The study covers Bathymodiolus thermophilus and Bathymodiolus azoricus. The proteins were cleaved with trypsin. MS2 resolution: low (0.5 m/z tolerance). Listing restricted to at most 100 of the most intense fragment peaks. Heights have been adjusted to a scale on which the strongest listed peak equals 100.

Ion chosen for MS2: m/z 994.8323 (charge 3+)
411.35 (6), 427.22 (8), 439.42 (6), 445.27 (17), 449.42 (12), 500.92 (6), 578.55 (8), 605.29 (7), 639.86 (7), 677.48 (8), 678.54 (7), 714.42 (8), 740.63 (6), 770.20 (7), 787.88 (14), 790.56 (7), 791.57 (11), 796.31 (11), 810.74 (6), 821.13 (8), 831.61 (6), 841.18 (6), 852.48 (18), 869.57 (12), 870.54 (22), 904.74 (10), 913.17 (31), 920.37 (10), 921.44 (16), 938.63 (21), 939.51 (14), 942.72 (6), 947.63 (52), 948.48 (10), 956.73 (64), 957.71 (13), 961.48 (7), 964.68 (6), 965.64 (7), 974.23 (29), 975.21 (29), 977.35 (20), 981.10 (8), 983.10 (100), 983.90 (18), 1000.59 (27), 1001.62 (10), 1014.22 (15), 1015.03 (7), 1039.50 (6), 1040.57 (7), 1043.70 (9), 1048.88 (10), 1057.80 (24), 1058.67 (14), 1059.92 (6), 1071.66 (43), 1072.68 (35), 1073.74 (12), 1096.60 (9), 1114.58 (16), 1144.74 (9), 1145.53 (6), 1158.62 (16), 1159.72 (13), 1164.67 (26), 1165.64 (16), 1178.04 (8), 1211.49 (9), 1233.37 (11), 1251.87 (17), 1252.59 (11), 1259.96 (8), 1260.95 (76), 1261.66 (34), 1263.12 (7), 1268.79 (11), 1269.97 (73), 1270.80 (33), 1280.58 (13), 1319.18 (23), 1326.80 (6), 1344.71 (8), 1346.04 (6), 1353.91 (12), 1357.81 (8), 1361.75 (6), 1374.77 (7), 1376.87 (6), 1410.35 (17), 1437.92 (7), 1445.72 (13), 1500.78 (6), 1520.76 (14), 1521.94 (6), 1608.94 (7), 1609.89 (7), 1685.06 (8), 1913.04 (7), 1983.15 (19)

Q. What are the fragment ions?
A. y4 (449.42), y6 +DI (677.48), y7 +L (790.56), y9 +PI (1000.59), y9²⁺ (500.92), y10 +A (1071.66), y11 +S (1158.62), y12 +T (1259.96), y13 +D (1374.77), y17²⁺ (920.37), y19²⁺ +ST (1014.22), y20²⁺ +S (1057.80), y22²⁺ +TL (1164.67), y24²⁺ +PI (1269.97), b5 (445.27), b9 (869.57), b11 +SS (1043.70), b14 +TSI (1344.71), b15 +T (1445.72), b16 +Y (1608.94), b18²⁺ +DT (913.17), b20 +SA (1983.15), b21²⁺ +P (1040.57), b24²⁺ +ILD (1211.49), b27²⁺ +ITS (1361.75), y13-NH3 (1357.81), y24-H2O²⁺ (1260.95), b5-H2O (427.22), b9-NH3 (852.48), b10-H2O (938.63), b14-H2O (1326.80), b15-H2O²⁺ (714.42), b19-H2O²⁺ (947.63), b20-H2O²⁺ (983.10), b19²⁺ or b10 (956.73), b12 or b23-H2O²⁺ (1144.74), b10-H2O+i (939.51), y9+i (1001.62), y10+i (1072.68), y11+i (1159.72), b16+i (1609.89)

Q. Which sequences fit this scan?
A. DGSNAPITLSSTSITYDTSAPILDITSNK - confident, 99%

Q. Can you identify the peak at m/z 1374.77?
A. m/z 1374.77 is due to y13, that is, the last 13 residues (DTSAPILDITSNK), charge 1+.

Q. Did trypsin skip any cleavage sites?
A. Zero.